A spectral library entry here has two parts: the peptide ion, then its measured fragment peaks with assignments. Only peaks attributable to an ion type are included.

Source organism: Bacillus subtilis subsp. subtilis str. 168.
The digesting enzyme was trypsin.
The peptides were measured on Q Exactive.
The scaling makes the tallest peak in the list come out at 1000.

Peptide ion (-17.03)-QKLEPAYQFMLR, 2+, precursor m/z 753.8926
Mz=101.071, y=76, annotation=Q immonium
Mz=120.081, y=73, annotation=F immonium
Mz=136.076, y=54, annotation=Y immonium
Mz=141.102, y=45, annotation=internal-PA-CO
Mz=169.097, y=28, annotation=internal-PA
Mz=175.120, y=133, annotation=y1
Mz=222.123, y=91, annotation=b2-H2O
Mz=240.135, y=283, annotation=b2
Mz=243.133, y=75, annotation=internal-LE
Mz=325.222, y=35, annotation=a3
Mz=335.208, y=311, annotation=b3-H2O
Mz=353.217, y=169, annotation=b3
Mz=419.245, y=35, annotation=y3
Mz=454.268, y=58, annotation=a4
Mz=464.250, y=30, annotation=b4-H2O
Mz=482.262, y=171, annotation=b4
Mz=566.310, y=35, annotation=y4
Mz=694.369, y=49, annotation=y5
Mz=857.428, y=45, annotation=y6
Mz=1025.525, y=1000, annotation=y8
Mz=1154.556, y=63, annotation=y9
How sure: 0.99

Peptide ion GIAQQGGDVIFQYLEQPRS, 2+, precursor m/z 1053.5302
Mz=101.072, y=117, annotation=Q immonium
Mz=143.118, y=334, annotation=a2
Mz=171.113, y=336, annotation=b2
Mz=200.104, y=290, annotation=internal-AQ
Mz=242.150, y=131, annotation=b3
Mz=257.126, y=67, annotation=internal-QQ
Mz=328.163, y=73, annotation=internal-AQQ
Mz=359.204, y=727, annotation=y3
Mz=487.263, y=273, annotation=y4
Mz=498.269, y=102, annotation=b5
Mz=616.307, y=249, annotation=y5
Mz=729.391, y=178, annotation=y6
Mz=892.445, y=285, annotation=y7
Mz=1020.502, y=176, annotation=y8
Mz=1167.577, y=1000, annotation=y9
Mz=1280.651, y=614, annotation=y10
Mz=1379.725, y=224, annotation=y11
Mz=1608.787, y=486, annotation=y14
Mz=1736.832, y=87, annotation=y15
How sure: 0.99

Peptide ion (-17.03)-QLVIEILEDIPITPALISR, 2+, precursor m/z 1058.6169
Mz=175.120, y=30, annotation=y1
Mz=201.123, y=104, annotation=internal-IS
Mz=215.138, y=23, annotation=internal-IT
Mz=229.118, y=42, annotation=internal-DI
Mz=243.134, y=248, annotation=internal-IE
Mz=262.153, y=38, annotation=y2
Mz=324.192, y=91, annotation=b3
Mz=342.205, y=33, annotation=internal-VIE
Mz=356.218, y=87, annotation=internal-IEI
Mz=409.281, y=112, annotation=a4
Mz=437.276, y=242, annotation=b4
Mz=566.319, y=540, annotation=b5
Mz=656.408, y=88, annotation=y6
Mz=679.403, y=276, annotation=b6
Mz=792.485, y=55, annotation=b7
Mz=967.593, y=1000, annotation=y9
Mz=1080.677, y=70, annotation=y10
Mz=1437.830, y=141, annotation=y13
How sure: 0.99

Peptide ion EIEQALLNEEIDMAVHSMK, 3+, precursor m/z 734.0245
Mz=101.072, y=100, annotation=Q immonium
Mz=102.056, y=354, annotation=a1
Mz=110.072, y=109, annotation=H immonium
Mz=129.103, y=127, annotation=y1-H2O
Mz=147.112, y=112, annotation=y1
Mz=157.134, y=128, annotation=internal-AL-CO
Mz=185.129, y=131, annotation=internal-AL
Mz=200.103, y=74, annotation=internal-QA
Mz=215.140, y=1000, annotation=a2
Mz=225.123, y=255, annotation=b2-H2O
Mz=228.135, y=178, annotation=internal-LN
Mz=240.098, y=306, annotation=internal-EQ-H2O
Mz=243.134, y=206, annotation=b2
Mz=244.093, y=141, annotation=internal-NE
Mz=258.109, y=233, annotation=internal-EQ
Mz=278.155, y=53, annotation=y2
Mz=311.136, y=260, annotation=internal-EQA-H2O
Mz=313.189, y=105, annotation=internal-QAL
Mz=329.145, y=143, annotation=internal-EQA
Mz=354.167, y=125, annotation=b3-H2O
Mz=365.186, y=199, annotation=y3
Mz=371.194, y=71, annotation=internal-IEQ
Mz=373.137, y=117, annotation=internal-NEE
Mz=442.233, y=62, annotation=internal-IEQA
Mz=482.226, y=89, annotation=b4-H2O
Mz=502.245, y=358, annotation=y4
Mz=553.259, y=200, annotation=b5-H2O
Mz=571.276, y=63, annotation=b5
Mz=601.313, y=93, annotation=y5
Mz=672.352, y=149, annotation=y6
Mz=803.392, y=178, annotation=y7
Mz=918.419, y=381, annotation=y8
Mz=1031.501, y=279, annotation=y9
Mz=1160.542, y=128, annotation=y10
Mz=1289.585, y=141, annotation=y11
Mz=1403.632, y=385, annotation=y12
Mz=1516.718, y=210, annotation=y13
Mz=1629.794, y=100, annotation=y14
Mz=1810.895, y=78, annotation=y16-H2O
How sure: 0.99

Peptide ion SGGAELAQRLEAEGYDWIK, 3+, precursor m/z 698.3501
Mz=101.072, y=81, annotation=Q immonium
Mz=102.055, y=87, annotation=E immonium
Mz=117.066, y=279, annotation=a2
Mz=129.066, y=160, annotation=internal-GA
Mz=129.103, y=209, annotation=y1-H2O
Mz=130.087, y=272, annotation=y1-NH3
Mz=136.076, y=169, annotation=Y immonium
Mz=145.061, y=604, annotation=b2
Mz=147.113, y=477, annotation=y1
Mz=159.092, y=830, annotation=W immonium
Mz=173.092, y=85, annotation=internal-AE-CO
Mz=184.072, y=66, annotation=b3-H2O
Mz=185.128, y=48, annotation=internal-LA
Mz=186.088, y=80, annotation=internal-GGA
Mz=201.087, y=202, annotation=internal-AE
Mz=202.082, y=1000, annotation=b3
Mz=215.139, y=41, annotation=internal-EL-CO
Mz=243.134, y=64, annotation=internal-EL
Mz=245.125, y=261, annotation=a4
Mz=255.109, y=66, annotation=b4-H2O
Mz=258.109, y=132, annotation=internal-GAE
Mz=260.197, y=280, annotation=y2
Mz=273.120, y=338, annotation=b4
Mz=314.171, y=47, annotation=internal-AEL
Mz=315.130, y=66, annotation=internal-GGAE
Mz=336.118, y=57, annotation=internal-GYD
Mz=384.151, y=117, annotation=b5-H2O
Mz=402.162, y=190, annotation=b5
Mz=446.277, y=264, annotation=y3
Mz=515.246, y=57, annotation=b6
Mz=561.303, y=104, annotation=y4
Mz=690.351, y=51, annotation=y11(2+)
Mz=754.376, y=103, annotation=y12(2+)
Mz=781.390, y=177, annotation=y6
Mz=981.476, y=132, annotation=y8
Mz=1110.510, y=55, annotation=y9
Mz=1578.794, y=577, annotation=y13
Mz=1691.878, y=625, annotation=y14
Mz=1820.926, y=593, annotation=y15
Mz=1891.950, y=130, annotation=y16
Mz=2005.999, y=72, annotation=y18
How sure: 0.99

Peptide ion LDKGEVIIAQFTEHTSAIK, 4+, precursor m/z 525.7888
Mz=101.072, y=215, annotation=Q immonium
Mz=110.072, y=159, annotation=H immonium
Mz=120.081, y=186, annotation=F immonium
Mz=129.102, y=492, annotation=y1-H2O
Mz=130.087, y=339, annotation=y1-NH3
Mz=147.113, y=528, annotation=y1
Mz=157.134, y=212, annotation=internal-IA-CO
Mz=172.108, y=39, annotation=internal-AQ-CO
Mz=185.128, y=127, annotation=internal-IA
Mz=187.071, y=42, annotation=internal-GE
Mz=199.180, y=128, annotation=internal-II-CO
Mz=200.103, y=528, annotation=internal-AQ
Mz=227.175, y=54, annotation=internal-II
Mz=231.113, y=89, annotation=internal-FT-H2O
Mz=244.129, y=35, annotation=internal-DK
Mz=249.124, y=50, annotation=internal-FT
Mz=260.197, y=93, annotation=y2
Mz=286.140, y=105, annotation=internal-GEV
Mz=313.187, y=115, annotation=internal-IAQ
Mz=328.693, y=36, annotation=y6(2+)
Mz=331.235, y=40, annotation=y3
Mz=339.202, y=41, annotation=b3-H2O
Mz=347.172, y=56, annotation=internal-AQF
Mz=357.214, y=73, annotation=b3
Mz=399.222, y=36, annotation=internal-GEVI
Mz=414.234, y=221, annotation=b4
Mz=418.265, y=78, annotation=y4
Mz=443.738, y=49, annotation=y8(2+)
Mz=519.313, y=153, annotation=y5
Mz=543.278, y=287, annotation=b5
Mz=614.350, y=258, annotation=a6
Mz=616.820, y=194, annotation=y11(2+)
Mz=624.329, y=80, annotation=b6-H2O
Mz=642.349, y=1000, annotation=b6
Mz=656.369, y=291, annotation=y6
Mz=673.359, y=64, annotation=y12(2+)
Mz=727.437, y=82, annotation=a7
Mz=755.430, y=609, annotation=b7
Mz=785.409, y=147, annotation=y7
Mz=886.467, y=302, annotation=y8
Mz=1033.531, y=857, annotation=y9
Mz=1144.556, y=46, annotation=y10-NH3
How sure: 0.99